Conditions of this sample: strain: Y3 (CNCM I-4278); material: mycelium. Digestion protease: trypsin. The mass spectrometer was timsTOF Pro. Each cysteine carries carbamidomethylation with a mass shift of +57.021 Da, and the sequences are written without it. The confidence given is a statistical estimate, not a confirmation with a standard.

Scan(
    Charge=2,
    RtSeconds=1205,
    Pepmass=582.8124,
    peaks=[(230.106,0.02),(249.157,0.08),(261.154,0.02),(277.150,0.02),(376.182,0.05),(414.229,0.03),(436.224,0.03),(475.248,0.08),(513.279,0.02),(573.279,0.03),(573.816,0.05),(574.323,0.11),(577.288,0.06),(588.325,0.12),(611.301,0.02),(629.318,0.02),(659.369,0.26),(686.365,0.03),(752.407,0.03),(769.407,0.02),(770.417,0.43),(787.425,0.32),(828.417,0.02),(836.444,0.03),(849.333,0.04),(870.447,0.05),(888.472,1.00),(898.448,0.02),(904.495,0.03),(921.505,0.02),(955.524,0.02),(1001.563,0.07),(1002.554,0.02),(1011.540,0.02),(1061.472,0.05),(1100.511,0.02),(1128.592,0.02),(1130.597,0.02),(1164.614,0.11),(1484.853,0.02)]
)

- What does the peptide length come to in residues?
  The peptide has 10 residues.

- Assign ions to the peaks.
  * 261.154 = y2
* 376.182 = y3
* 475.248 = y4
* 588.325 = y5
* 659.369 = y6
* 787.425 = y7
* 888.472 = y8
* 1001.563 = y9
* 277.150 = b2
* 577.288 = b5
* 904.495 = b8
* 769.407 = y7-18
* 770.417 = y7-17
* 870.447 = y8-18
* 436.224 = y8-17^2
* 249.157 = a2
* 573.816 = parent-18^2
* 1164.614 = parent
* 414.229 = int ITQA

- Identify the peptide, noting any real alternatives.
  YITQALVDNK - 0.99

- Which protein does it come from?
  NmrA-like domain-containing protein (PDIGIT_LOCUS11902, A0A9W4ULC6), residues 23 to 32.

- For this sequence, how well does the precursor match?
  Computed m/z 582.8166, giving -7.2 ppm error.

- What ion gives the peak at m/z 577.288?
  The ion observed at m/z 577.288 is b5. It represents the first 5 residues (YITQA), charge 1+.

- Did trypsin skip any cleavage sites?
  No, none.